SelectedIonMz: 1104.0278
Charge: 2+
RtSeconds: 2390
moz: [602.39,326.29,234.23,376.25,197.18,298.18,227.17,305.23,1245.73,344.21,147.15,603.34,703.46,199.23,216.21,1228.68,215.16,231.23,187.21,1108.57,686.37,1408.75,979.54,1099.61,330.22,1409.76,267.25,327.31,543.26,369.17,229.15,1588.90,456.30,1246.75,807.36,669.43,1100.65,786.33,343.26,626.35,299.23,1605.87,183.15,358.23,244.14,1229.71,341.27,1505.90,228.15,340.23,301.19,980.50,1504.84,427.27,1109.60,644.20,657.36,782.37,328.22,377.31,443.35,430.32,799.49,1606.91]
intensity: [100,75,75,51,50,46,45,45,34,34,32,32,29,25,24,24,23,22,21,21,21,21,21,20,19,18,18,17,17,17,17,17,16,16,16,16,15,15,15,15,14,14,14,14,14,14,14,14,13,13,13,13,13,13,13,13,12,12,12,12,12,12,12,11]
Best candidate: LTEVENLYHEFETPEAASK
Certainty: 99%
Mods: none
Elemental formula: C98H147N23O35
Precursor mass error: -0.9 ppm
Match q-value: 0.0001
Protein match: Nucleolar protein 58 (413935, A0A7M7GVE0)
Residues: 22-40
Taxon: Apis mellifera
Measured neutral mass: 2206.041 Da
Residues whose order the peaks leave open: L1-T2, E5-N6, F11-E12, P14-E15
What each peak is:
  602.39 y6
  326.29 b3-H2O
  234.23 y2
  376.25 y4
  197.18 b2-H2O
  305.23 y3
  1245.73 y11
  344.21 b3
  147.15 y1
  603.34 y6 13C
  703.46 y7
  216.21 y2-H2O
  1228.68 b10
  215.16 b2
  187.21 a2
  1108.57 y10
  686.37 b6
  1408.75 y12
  979.54 y9
  1099.61 b9
  1409.76 y12 13C
  1246.75 y11 13C
  669.43 b6-NH3
  1100.65 b9 13C
  1605.87 b13
  358.23 y4-H2O
  1229.71 b10 13C
  1505.90 b12 13C
  980.50 y9 13C
  1504.84 b12
  1109.60 y10 13C
  782.37 b7-NH3
  377.31 y4 13C
  443.35 b4
  799.49 b7
  1606.91 b13 13C

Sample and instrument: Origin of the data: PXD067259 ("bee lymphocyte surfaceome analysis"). Organism: Apis mellifera. Recorded for this sample: material: hemocytes; extract: cell-surface tryptic shaving peptides. The digest was prepared with trypsin. Fragmentation by HCD; spectra measured on Orbitrap Exploris 240. MS2 resolution: low (0.5 m/z tolerance).